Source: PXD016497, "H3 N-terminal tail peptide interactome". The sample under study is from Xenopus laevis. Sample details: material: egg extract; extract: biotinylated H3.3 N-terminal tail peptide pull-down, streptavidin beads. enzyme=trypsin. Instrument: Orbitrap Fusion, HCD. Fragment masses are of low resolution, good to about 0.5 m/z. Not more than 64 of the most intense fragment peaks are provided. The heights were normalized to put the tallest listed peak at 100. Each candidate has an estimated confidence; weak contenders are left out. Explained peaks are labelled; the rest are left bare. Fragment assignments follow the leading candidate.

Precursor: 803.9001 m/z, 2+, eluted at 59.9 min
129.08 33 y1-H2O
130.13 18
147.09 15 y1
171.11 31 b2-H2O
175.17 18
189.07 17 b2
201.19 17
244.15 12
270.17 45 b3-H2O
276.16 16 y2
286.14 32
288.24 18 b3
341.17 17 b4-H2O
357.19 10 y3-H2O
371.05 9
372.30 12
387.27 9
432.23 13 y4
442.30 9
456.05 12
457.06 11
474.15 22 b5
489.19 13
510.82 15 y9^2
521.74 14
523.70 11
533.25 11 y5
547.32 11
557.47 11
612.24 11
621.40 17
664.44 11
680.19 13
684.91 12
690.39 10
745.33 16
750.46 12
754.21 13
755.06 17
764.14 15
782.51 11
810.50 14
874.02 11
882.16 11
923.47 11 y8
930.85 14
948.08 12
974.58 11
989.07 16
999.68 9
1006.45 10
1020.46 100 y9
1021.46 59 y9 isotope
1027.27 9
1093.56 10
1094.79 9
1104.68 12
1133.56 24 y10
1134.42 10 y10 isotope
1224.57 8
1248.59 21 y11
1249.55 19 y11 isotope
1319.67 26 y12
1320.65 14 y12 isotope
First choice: STVADLPNEFTGVEK
Probability correct: 0.99
PTMs: none
Chemical formula: C70H111N17O26
Intensity explained: 51%
Bond coverage: 10 of 14
Residues the ladder does not order: S1-T2, N8-F10, G12-V13